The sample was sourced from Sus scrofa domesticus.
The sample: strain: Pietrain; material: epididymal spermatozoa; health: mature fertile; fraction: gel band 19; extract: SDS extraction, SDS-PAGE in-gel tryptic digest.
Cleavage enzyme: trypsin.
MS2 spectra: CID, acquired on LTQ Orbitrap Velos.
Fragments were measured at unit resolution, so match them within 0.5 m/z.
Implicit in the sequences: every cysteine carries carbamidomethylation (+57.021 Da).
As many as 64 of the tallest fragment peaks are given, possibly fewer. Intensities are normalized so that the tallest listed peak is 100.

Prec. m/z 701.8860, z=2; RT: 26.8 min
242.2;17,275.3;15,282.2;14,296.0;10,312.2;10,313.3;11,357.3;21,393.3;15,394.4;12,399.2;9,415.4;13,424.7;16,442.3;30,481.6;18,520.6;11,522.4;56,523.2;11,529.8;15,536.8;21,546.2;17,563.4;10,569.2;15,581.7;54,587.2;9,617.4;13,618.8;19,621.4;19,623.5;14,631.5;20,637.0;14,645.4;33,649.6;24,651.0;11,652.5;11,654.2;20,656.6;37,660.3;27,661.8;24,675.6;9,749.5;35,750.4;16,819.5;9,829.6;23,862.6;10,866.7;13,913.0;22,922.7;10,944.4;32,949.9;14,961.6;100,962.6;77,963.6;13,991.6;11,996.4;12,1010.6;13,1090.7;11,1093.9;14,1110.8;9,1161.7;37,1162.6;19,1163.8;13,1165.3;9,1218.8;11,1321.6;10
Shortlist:
* LKAEPDKVEAFR, confident, 99%
Modified residues: none
Calculated monoisotopic mass: 1401.7616 Da
Precursor mass error: -3.0 ppm
Explained intensity: 44%
Bond coverage: 7 of 11
Source protein: Phosphoglycerate kinase 2 (PGK2, Q6RI85)
Location: 140-151
Measured neutral mass: 1401.757 Da
Order not shown by the fragments: P5-D6, V8-E9, A10-R12
Peak identities:
b2: 242.2
b3: 313.3
y3: 393.3
b4: 442.3
y8(2+): 481.6
y4 or b5-17: 522.4
y10(2+): 581.7
y5: 621.4
y11(2+): 645.4
y6: 749.5
y6 13C: 750.4
y8: 961.6
y8 13C: 962.6
b9: 1010.6
y9: 1090.7
y10: 1161.7
y10 13C: 1162.6